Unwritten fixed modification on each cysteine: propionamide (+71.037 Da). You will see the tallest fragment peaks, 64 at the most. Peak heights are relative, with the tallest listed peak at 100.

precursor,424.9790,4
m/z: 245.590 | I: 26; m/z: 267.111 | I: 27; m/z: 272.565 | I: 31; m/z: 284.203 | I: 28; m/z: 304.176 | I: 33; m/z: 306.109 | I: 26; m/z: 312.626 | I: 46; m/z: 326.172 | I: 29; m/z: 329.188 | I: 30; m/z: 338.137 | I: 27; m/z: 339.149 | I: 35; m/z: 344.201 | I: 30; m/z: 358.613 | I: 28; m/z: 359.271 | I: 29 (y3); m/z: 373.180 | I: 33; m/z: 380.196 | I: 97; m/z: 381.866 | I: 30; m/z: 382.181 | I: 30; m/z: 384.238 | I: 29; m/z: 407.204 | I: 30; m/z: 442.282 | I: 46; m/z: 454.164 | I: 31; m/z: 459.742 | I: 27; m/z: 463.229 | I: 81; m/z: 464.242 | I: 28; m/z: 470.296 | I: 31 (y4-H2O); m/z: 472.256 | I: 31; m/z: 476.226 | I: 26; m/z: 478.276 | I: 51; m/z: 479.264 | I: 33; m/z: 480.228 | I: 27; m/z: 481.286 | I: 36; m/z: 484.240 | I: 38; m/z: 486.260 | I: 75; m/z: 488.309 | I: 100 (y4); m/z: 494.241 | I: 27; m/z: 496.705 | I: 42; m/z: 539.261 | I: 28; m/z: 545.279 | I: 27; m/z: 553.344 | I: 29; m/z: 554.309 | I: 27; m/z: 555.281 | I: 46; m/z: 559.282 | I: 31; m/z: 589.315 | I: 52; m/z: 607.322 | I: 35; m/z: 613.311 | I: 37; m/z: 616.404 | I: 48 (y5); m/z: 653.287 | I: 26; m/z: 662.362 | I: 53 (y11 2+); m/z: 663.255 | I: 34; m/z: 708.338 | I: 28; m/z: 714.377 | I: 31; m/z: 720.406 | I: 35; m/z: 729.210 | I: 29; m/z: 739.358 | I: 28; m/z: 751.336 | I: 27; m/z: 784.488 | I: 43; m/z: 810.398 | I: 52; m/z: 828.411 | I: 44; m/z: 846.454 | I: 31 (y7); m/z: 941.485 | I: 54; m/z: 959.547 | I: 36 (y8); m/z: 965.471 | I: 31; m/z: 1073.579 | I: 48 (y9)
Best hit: MIEHLNLDDKELVK
Estimated confidence: secure, 99%
Modifications: none
Elemental formula: C74H125N19O24S
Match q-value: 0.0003

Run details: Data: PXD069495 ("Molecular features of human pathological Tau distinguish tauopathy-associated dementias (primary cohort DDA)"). Sampled organism(s): Homo sapiens. The sample: material: cerebral cortex; clinical group: chronic traumatic encephalopathy; extract: sarkosyl-insoluble fraction. Protein cleavage by trypsin. Measured on timsTOF Pro.